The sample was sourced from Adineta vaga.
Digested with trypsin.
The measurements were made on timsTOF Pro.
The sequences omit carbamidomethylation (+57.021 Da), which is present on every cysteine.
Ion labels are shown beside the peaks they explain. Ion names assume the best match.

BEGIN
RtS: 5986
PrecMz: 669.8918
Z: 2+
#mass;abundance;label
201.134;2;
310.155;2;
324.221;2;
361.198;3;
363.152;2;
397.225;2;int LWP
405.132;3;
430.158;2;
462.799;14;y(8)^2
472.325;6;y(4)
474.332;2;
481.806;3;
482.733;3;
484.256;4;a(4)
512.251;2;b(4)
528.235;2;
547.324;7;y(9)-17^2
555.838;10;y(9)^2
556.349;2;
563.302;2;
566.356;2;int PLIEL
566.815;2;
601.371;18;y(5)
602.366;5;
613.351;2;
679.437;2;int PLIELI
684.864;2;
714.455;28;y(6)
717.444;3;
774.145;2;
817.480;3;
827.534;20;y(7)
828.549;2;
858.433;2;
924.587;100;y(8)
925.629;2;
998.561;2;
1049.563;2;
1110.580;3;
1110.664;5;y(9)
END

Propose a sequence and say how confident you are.
DLWPLIELIAR - 0.99

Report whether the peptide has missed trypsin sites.
Missed cleavages: none.

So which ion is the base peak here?
The identity of the m/z 924.587 peak is y(8): the last 8 residues (PLIELIAR), charge 1+.